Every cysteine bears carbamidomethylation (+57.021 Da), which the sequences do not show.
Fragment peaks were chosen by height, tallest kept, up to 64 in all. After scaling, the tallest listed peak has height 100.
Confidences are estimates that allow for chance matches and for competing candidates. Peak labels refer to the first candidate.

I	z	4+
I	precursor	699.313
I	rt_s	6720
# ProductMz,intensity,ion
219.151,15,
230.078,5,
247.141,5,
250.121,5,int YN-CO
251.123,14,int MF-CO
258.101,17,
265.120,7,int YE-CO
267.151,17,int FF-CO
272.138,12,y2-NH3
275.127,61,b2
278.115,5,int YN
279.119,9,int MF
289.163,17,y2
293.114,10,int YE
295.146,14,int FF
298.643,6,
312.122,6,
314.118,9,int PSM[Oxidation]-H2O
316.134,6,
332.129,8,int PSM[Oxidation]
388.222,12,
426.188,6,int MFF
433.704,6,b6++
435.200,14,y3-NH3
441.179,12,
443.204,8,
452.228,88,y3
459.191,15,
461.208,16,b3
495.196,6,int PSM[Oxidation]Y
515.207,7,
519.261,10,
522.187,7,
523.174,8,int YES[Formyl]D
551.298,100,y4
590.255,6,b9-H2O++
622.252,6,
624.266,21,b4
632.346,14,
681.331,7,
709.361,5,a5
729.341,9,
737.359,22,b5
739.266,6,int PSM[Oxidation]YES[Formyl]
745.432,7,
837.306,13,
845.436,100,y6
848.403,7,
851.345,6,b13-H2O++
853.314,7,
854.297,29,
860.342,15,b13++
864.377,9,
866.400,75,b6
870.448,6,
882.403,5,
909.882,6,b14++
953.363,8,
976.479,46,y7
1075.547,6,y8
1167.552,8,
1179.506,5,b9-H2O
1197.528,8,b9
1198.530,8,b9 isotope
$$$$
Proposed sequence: HHWYLEPSM[Oxidation]YES[Formyl]DVMFFVYNR
Reliability: 65%
Runners-up: HHWYLEPS[Formyl]M[Oxidation]YESDVMFFVYNR - 10%; HHWYLEP[Oxidation]SMYES[Formyl]DVMFFVYNR - 10%
These differ only in where the modification sits.
Neutral mass: 2793.223 Da

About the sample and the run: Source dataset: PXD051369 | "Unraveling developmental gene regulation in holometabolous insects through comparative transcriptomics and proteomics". Source organism: Bombyx mori. Sample details: material: whole animal; time: egg, freshly laid (white); stage: egg. Protease used: trypsin. Data were collected with HCD fragmentation on Orbitrap Exploris 480.